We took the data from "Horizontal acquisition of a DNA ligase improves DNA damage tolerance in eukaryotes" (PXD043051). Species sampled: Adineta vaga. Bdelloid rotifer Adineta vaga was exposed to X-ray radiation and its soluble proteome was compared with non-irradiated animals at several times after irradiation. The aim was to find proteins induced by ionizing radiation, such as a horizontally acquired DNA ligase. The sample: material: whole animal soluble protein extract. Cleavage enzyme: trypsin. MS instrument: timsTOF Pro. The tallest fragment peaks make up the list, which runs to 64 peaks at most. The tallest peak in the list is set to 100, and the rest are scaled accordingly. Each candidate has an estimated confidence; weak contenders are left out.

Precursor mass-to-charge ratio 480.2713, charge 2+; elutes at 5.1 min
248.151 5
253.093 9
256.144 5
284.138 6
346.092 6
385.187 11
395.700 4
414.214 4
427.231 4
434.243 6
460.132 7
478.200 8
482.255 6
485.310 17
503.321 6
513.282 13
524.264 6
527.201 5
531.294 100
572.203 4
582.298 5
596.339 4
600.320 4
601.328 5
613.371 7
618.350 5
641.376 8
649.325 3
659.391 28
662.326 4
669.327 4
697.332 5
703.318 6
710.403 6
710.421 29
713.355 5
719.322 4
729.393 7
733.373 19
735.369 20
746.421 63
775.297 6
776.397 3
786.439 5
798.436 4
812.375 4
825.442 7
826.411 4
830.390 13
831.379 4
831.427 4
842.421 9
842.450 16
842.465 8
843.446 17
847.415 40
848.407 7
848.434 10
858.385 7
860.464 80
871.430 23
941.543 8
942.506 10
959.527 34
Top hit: VNSKPWTK (very strong)
Mods: none; Molecular formula: C44H70N12O12; Monoisotopic mass: 958.5236 Da; Precursor error: +4.6 ppm; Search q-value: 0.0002; Observed mass: 958.528 Da; Order not fixed by the main ion series: W6-K8
Fragment annotation: 434.243 is y3, 531.294 is y4, 659.391 is y5, 746.421 is y6, 860.464 is y7, 513.282 is y4-H2O, 641.376 is y5-H2O, 729.393 is y6-NH3, 842.450 is y7-H2O, 959.527 is precursor, 256.144 is PW-CO internal, 284.138 is PW internal, 385.187 is PWT internal, 427.231 is NSKP internal, 843.446 is y7-H2O M+1